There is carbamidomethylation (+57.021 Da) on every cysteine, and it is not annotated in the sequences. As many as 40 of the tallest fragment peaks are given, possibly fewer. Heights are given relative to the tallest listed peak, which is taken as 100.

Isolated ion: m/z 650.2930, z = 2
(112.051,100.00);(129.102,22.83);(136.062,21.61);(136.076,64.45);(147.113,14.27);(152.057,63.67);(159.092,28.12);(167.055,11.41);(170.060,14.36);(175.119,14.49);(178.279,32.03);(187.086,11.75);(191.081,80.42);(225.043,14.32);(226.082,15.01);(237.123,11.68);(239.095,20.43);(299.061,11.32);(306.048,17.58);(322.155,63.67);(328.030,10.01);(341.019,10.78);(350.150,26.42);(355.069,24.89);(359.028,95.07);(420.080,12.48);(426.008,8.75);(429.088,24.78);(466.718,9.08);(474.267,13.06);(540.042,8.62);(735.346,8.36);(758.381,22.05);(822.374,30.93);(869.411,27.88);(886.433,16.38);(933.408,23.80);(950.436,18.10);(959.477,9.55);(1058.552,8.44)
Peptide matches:
  YWQSNM(+15.99)NNVK (99%)
Theoretical neutral mass: 1298.5714 Da | Error: +0.1 ppm | Matched intensity: 35% | Backbone bonds with an ion: 5 of 9 | Source protein: pre-mRNA 3' end processing protein WDR33 (Wdr33, Q8K4P0) | Protein positions: 187-196 | Observed mass: 1298.571 Da | Order not shown by the fragments: Y1-W2, N5-M6, N7-V9
Fragment ions:
(112.051,100.00) [?];(129.102,22.83) [y1-H2O];(136.062,21.61) [?];(136.076,64.45) [Imm-Y];(147.113,14.27) [y1];(152.057,63.67) [?];(159.092,28.12) [Imm-W];(167.055,11.41) [?];(170.060,14.36) [?];(175.119,14.49) [?];(178.279,32.03) [?];(187.086,11.75) [?];(191.081,80.42) [?];(225.043,14.32) [?];(226.082,15.01) [?];(237.123,11.68) [?];(239.095,20.43) [?];(299.061,11.32) [?];(306.048,17.58) [?];(322.155,63.67) [a2];(328.030,10.01) [?];(341.019,10.78) [?];(350.150,26.42) [b2];(355.069,24.89) [?];(359.028,95.07) [?];(420.080,12.48) [?];(426.008,8.75) [?];(429.088,24.78) [?];(466.718,9.08) [y8-H2O++];(474.267,13.06) [y4];(540.042,8.62) [?];(735.346,8.36) [y6];(758.381,22.05) [y7-CH4SO];(822.374,30.93) [y7];(869.411,27.88) [?];(886.433,16.38) [y8-CH4SO];(933.408,23.80) [y8-NH3];(950.436,18.10) [y8];(959.477,9.55) [?];(1058.552,8.44) [?]

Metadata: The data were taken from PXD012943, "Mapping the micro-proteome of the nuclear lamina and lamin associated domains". The sample was taken from Mus musculus. Digestion enzyme: trypsin. Instrument: LTQ Orbitrap (fragmentation by HCD).